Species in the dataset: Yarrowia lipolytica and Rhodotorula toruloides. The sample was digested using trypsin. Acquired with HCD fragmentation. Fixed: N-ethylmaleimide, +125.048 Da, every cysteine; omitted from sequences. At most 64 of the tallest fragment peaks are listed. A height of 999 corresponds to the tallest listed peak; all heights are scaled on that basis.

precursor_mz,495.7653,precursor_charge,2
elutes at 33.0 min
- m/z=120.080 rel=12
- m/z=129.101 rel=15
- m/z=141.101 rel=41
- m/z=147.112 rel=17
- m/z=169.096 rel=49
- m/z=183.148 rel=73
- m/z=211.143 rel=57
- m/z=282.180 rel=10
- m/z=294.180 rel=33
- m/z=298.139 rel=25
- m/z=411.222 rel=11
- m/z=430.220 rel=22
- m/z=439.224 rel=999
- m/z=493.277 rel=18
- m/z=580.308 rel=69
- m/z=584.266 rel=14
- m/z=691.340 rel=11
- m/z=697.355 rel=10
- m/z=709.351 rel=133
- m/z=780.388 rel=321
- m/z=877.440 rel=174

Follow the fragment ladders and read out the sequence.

With a charge of 2+, the precursor at m/z 495.7653 amounts to 989.516 Da as a neutral molecule.

y series, read from the C-terminus, starting from water plus a proton (19.018):
y1 147.112: +128.094 = K
y2 294.180: +147.068 = F
y4 493.277: +199.097 = possibly A + Q (order not shown)
y5 580.308: +87.031 = S
y6 709.351: +129.043 = E
y7 780.388: +71.037 = A
y8 877.440: +97.052 = P
From the last y ion up to MH+: 113.08 = L/I

b ions in order from the N-terminus, measured from a proton (1.007):
b2 211.143: +210.136 = possibly L/I + P (order not shown)
b3 282.180: +71.037 = A
b4 411.222: +129.042 = E
b(n) 697.355: +286.133 = a stretch of undetermined residues
Remainder from the last b ion to MH+ minus water: 275.16 = possibly F + K (order not shown)

So far the sequence reads LPAES<199.097>FK, with masses in place of the unread parts. Mass does not tell L from I, so L stands for either.

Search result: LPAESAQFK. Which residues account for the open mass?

199.097 Da is AQ, whose residues add up to 199.096.
Calculated mass 989.518 Da; observed 989.516 Da.

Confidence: secure
Fragment matches:
147.112	y1 +K
294.180	y2 +F
493.277	y4 +AQ
580.308	y5 +S
709.351	y6 +E
780.388	y7 +A
877.440	y8 +P
439.224	y8++
211.143	b2 +LP
282.180	b3 +A
411.222	b4 +E
697.355	b7 +SAQ
129.101	y1-H2O
691.340	y6-H2O
430.220	y8-H2O++
183.148	a2
141.101	int PA-CO
169.096	int PA
298.139	int PAE
584.266	int PAESAQ
120.080	imm(F)